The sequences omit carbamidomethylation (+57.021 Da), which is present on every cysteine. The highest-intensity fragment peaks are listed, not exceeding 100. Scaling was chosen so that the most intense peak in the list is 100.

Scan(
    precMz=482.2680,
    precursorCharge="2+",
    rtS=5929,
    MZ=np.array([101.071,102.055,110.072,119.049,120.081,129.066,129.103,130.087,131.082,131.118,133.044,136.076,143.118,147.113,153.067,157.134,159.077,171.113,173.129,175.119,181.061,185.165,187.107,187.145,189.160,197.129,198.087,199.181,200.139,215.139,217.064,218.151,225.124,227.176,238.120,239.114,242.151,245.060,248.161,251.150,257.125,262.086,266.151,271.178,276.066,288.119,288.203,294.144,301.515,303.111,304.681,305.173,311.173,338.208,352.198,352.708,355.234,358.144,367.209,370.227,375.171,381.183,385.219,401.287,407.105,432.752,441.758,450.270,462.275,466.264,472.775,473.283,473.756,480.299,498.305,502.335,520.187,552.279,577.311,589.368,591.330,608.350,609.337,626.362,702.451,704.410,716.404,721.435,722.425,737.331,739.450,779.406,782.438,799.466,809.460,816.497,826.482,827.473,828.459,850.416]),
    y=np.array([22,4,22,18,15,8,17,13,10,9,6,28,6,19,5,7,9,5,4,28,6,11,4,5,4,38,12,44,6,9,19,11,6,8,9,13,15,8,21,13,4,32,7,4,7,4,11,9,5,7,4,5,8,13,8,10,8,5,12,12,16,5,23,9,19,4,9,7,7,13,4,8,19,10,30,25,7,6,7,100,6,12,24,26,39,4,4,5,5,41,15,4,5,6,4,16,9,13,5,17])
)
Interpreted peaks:
589.368: y5+
702.451: y6+
262.086: b2+
175.119: y1+
502.335: y4+
473.756: parent-NH3++
375.171: b3+
816.497: y7+
198.087: b2-CH4SO+
288.203: y2+
401.287: y3+
311.173: b3-CH4SO+
245.060: b2-NH3+
450.270: parent-CH4SO++
799.466: y7-NH3+
358.144: b3-NH3+
271.178: y2-NH3+
Putative peptide: M[Oxidation]NLSTLLR
Estimated confidence: 0.99
Elemental formula: C40H74N12O13S; Error: -0.5 ppm; Matched intensity: 27%; Bonds covered: 7 of 7; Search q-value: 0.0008; Neutral mass: 962.521 Da; Order taken from the database: none

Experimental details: Enzyme: trypsin. MS instrument: Q Exactive | fragmentation: HCD.